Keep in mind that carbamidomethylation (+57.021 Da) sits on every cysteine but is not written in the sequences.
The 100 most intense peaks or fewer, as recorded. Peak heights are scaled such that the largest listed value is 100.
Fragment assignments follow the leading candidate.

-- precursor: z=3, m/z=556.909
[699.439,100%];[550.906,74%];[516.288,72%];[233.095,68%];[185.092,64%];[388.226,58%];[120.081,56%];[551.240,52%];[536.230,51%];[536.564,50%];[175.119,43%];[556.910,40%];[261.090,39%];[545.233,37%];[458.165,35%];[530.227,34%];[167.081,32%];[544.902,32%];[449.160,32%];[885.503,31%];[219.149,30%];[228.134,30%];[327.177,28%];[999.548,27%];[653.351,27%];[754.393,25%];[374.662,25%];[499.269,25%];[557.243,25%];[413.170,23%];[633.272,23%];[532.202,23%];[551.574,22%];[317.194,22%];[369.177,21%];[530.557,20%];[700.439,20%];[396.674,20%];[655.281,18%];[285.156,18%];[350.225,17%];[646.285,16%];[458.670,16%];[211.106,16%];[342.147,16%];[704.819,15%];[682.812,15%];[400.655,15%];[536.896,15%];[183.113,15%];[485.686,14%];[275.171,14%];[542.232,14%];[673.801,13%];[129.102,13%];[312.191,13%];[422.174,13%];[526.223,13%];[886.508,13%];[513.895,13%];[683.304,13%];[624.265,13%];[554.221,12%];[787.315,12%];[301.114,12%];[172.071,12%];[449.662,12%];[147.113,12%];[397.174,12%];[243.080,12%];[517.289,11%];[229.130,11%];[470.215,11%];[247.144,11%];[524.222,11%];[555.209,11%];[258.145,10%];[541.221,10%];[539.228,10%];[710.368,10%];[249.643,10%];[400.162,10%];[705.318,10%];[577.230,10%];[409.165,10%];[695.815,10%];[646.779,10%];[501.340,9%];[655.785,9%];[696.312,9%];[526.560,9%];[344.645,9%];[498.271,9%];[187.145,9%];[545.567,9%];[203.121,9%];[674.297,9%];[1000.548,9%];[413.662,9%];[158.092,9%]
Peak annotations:
y1+: 175.119
y3+: 317.194
y4+: 388.226
y5+: 516.288
y6+: 653.351
y6++: 327.177
y7+: 754.393
y12++: 655.281
y13++: 704.819
y13+++: 470.215
y14+++: 513.895
b2+: 261.090
b10++: 577.230
y1-NH3+: 158.092
y2-NH3+: 229.130
y5-NH3+: 499.269
y10-H2O++: 545.233
y12-H2O++: 646.285
y13-H2O++: 695.815
b2-H2O+: 243.080
b3-H2O+: 342.147
a2+: 233.095
p-H2O+++: 550.906
p+++: 556.910
y5+ isotope: 517.289
p-H2O+++ isotope: 551.240
p-H2O+++ 2nd isotope: 551.574
p+++ isotope: 557.243
y12++ isotope: 655.785
y13-H2O++ isotope: 696.312
y13++ isotope: 705.318
Suggested sequence: EMVAMLSDTHQAAAR + a calcium ion in place of two protons (+37.947 Da) (site open)
Estimated confidence: probable

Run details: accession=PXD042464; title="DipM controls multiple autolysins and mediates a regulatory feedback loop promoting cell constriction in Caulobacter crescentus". Species of origin: Caulobacter vibrioides. Sample conditions: strain: NA1000 derivative; material: cells; extract: anti-FLAG co-immunoprecipitation after formaldehyde crosslinking. Digestion protease: trypsin. MS2 spectra: HCD, acquired on Q Exactive Plus.